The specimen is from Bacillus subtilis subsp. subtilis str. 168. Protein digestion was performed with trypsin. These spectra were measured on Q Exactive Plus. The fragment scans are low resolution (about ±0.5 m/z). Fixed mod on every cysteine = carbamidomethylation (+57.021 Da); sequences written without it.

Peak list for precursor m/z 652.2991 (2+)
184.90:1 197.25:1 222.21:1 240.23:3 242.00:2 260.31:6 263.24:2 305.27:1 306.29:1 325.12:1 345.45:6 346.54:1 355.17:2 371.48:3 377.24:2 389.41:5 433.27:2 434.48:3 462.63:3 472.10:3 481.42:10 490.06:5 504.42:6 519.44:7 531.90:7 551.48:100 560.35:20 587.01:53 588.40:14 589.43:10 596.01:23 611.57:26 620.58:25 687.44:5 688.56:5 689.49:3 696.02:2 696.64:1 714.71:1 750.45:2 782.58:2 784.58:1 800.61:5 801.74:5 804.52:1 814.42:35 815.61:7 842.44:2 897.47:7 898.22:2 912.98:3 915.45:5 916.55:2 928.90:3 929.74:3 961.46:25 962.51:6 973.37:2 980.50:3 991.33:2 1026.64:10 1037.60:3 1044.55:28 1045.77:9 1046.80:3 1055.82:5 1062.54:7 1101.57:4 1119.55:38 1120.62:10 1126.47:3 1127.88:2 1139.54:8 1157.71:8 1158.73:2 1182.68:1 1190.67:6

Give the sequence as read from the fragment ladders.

Precursor: m/z 652.2991; charge: 2+; neutral mass: 1302.584 Da.

The y ladder begins at 19.018 (water plus a proton) and is read from the C-terminus:
y2 260.31: +241.29 = a gap (could be K/Q + L/I, in either order)
y3 389.41: +129.10 = E
y4 504.42: +115.01 = D
y6 814.42: +310.00 = a gap (could be F + Y, or M(+15.99) + Y, in either order)
y7 961.46: +147.04 = a mass that would fit F, or M(+15.99)
y8 1062.54: +101.08 = T
y9 1119.55: +57.01 = G
y10 1190.67: +71.12 = A
From the last y ion to the whole peptide (MH+): 112.92 = L/I

b series, read from the N-terminus, beginning at a proton (1.007):
b 915.45: +914.44 = unidentified residues
b 1157.71: +242.26 = a gap (could be E + L/I, or K/Q + N, in either order)
Step from the last b ion to MH+ less water: 127.87 = K/Q

The complement of y 260.31 lies 113.42 from b 1157.71: L/I

Partial sequence: LAGT[147.04][310.00]DEL(K/Q). Read L as L or I.

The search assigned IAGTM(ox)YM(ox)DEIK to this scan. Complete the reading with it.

147.04: M(ox), 147.035 by calculation
310.00: YM(ox), 310.099 by calculation
Calculated mass 1302.584 Da; observed 1302.584 Da.

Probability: 99%
Marked peaks: y2 (260.31) | y3 (389.41) | y7 2+ (481.42) | y4 (504.42) | y8 2+ (531.90) | y9-H2O 2+ (551.48) | y9 2+ (560.35) | y10-H2O 2+ (587.01) | y10 2+ (596.01) | y6 (814.42) | y6 13C (815.61) | b8-H2O (897.47) | b8 (915.45) | b8 13C (916.55) | y7 (961.46) | y7 13C (962.51) | b9 or y8-H2O (1044.55) | y8 (1062.54) | y9-H2O (1101.57) | y9 (1119.55) | y9 13C (1120.62) | b10-H2O (1139.54) | b10 (1157.71) | b10 13C (1158.73) | y10 (1190.67)